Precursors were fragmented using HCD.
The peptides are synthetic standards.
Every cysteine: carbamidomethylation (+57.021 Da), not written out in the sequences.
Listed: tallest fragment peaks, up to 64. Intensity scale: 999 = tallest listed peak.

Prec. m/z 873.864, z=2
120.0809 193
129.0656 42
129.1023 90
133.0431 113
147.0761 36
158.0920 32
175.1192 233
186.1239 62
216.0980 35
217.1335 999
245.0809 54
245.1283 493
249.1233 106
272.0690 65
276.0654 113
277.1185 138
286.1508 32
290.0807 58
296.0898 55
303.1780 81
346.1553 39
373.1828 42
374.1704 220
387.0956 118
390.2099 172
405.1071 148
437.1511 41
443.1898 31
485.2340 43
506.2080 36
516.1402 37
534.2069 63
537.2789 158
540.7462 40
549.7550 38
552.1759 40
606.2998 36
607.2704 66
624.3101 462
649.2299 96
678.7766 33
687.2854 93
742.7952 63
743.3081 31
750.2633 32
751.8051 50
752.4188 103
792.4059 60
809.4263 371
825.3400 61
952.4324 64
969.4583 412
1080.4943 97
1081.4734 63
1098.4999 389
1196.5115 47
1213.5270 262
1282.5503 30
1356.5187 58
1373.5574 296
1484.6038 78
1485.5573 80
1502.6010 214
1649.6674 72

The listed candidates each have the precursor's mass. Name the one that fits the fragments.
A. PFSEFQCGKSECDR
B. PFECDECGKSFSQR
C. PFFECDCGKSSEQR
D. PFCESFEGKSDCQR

Choice B, PFECDECGKSFSQR. How many b and y ions match? 8 for A, 22 for B, 7 for C and 10 for D.

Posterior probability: 99%
Explained peaks:
175.1192  y1
303.1780  y2
390.2099  y3
537.2789  y4
624.3101  y5
809.4263  y7
969.4583  y8
485.2340  y8²⁺
1098.4999  y9
549.7550  y9²⁺
1213.5270  y10
607.2704  y10²⁺
1373.5574  y11
687.2854  y11²⁺
1502.6010  y12
751.8051  y12²⁺
1649.6674  y13
825.3400  y13²⁺
245.1283  b2
374.1704  b3
534.2069  b4
649.2299  b5
158.0920  y1-NH3
286.1508  y2-NH3
373.1828  y3-NH3
606.2998  y5-H2O
792.4059  y7-NH3
952.4324  y8-NH3
1080.4943  y9-H2O
1081.4734  y9-NH3
540.7462  y9-H2O²⁺
1196.5115  y10-NH3
678.7766  y11-NH3²⁺
1484.6038  y12-H2O
742.7952  y12-H2O²⁺
217.1335  a2
506.2080  a4
186.1239  internal GK
216.0980  internal SQ
249.1233  internal FE-CO
272.0690  internal EC-H2O
276.0654  internal CD
277.1185  internal FE
290.0807  internal EC
346.1553  internal CGK
387.0956  internal ECD-H2O
405.1071  internal ECD
437.1511  internal FEC
552.1759  internal FECD
120.0809  immonium F
133.0431  immonium C(cam)